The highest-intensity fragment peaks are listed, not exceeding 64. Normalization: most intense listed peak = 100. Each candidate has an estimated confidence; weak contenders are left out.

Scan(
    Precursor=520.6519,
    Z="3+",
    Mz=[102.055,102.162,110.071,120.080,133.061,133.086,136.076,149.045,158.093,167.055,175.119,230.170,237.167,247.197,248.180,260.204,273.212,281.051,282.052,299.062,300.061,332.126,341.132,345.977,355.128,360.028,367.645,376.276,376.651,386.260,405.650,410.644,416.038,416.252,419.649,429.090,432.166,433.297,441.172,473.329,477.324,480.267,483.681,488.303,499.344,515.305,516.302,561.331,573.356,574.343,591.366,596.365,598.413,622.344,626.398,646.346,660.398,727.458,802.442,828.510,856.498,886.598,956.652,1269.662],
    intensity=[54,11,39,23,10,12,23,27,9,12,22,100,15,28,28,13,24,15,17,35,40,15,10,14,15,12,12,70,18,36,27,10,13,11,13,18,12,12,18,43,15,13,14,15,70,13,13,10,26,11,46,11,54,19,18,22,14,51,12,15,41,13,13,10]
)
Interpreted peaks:
- y1 +K[+229.1629], 376.276
- y2 +T, 477.324
- y3 +N, 591.366
- b2 +[+229.1629]-GV, 386.260
- b3 +L, 499.344
- b4 +V, 598.413
- b5 +E, 727.458
- b6 +E, 856.498
- y3-H2O, 573.356
- y3-NH3, 574.343
- immonium E, 102.055
- whole tag, 230.170
Proposed sequence: [+229.1629]-GVLVEEINTK[+229.1629]
Conf.: very strong, 99%
Could also be: none in contention
Chemical formula: C64[13C]8H124N14[15N]2O21; Precursor mass error: +0.2 ppm; Explained intensity: 39%; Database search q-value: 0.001; From protein: Microtubule-actin cross-linking factor 1 (Macf1, D3ZHV2); Residues: 2313-2322; Taxon: Rattus norvegicus; Order not fixed by the main ion series: G1-V2

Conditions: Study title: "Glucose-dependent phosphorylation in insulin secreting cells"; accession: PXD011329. The sample material stems from Rattus norvegicus. Experimental condition: strain: INS-1E; material: cell lysate; medium: Krebs-Ringer bicarbonate HEPES buffer; multiplexed conditions: high glucose 16.7 mM and low glucose 2.5 mM at 5, 30 and 60 min. The sample was digested using trypsin. The peptides were measured on LTQ Orbitrap Elite.